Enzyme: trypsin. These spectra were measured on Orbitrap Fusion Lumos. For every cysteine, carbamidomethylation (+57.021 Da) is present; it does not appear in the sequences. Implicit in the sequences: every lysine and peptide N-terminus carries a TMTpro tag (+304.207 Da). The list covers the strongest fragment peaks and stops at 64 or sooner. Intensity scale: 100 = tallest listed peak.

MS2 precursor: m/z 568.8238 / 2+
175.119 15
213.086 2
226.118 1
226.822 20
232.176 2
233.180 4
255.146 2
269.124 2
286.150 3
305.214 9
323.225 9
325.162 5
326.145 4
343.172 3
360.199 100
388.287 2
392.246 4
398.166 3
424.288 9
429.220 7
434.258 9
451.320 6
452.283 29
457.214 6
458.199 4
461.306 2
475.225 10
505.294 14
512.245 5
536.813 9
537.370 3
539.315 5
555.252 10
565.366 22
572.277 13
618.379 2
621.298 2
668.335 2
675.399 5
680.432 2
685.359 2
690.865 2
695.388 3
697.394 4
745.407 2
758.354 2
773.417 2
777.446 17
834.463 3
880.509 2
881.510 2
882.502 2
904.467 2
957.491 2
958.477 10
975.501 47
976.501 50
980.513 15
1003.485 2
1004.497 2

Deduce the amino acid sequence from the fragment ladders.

With m/z 568.8238 and charge 2+, the precursor has a neutral mass of 1135.633 Da.

We read the y series from the C-terminus, starting from water plus a proton (19.018):
y1 175.119: +156.101 = R
y3 360.199: +185.080 = a gap (could be A + N, or G + Q, in either order)
y4 475.225: +115.026 = D
y5 572.277: +97.052 = P
y6 685.359: +113.082 = L/I
Delta mass, final y ion to intact peptide (MH+): 451.28 = F with the terminal +304.21

Here is the b series, read from the N-terminus and starting from a proton (1.007):
b1 452.283: +451.276 = F with the terminal +304.21
b2 565.366: +113.083 = L/I
b4 777.446: +212.080 = a gap (could be D + P, in either order)
b5 834.463: +57.017 = G
Gap between the last b ion and the whole peptide (MH+, less water): 284.17 = a gap (could be Q + R, in either order)

The complement of y 175.119 lies 128.07 from b 834.463: Q

The peptide assignment is FLPDGQR, for which the calculated mass is 1135.631 Da. Telling L from I takes more than these masses.

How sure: 0.99
Interpreted peaks: 175.119 y1, 213.086 PD internal, 286.150 y2-NH3, 305.214 cleaved tag, 343.172 y3-NH3, 360.199 y3, 398.166 PDGQ internal, 424.288 a1, 452.283 b1, 457.214 y4-H2O, 458.199 y4-NH3, 475.225 y4, 537.370 a2, 555.252 y5-NH3, 565.366 b2, 572.277 y5, 668.335 y6-NH3, 685.359 y6, 777.446 b4, 834.463 b5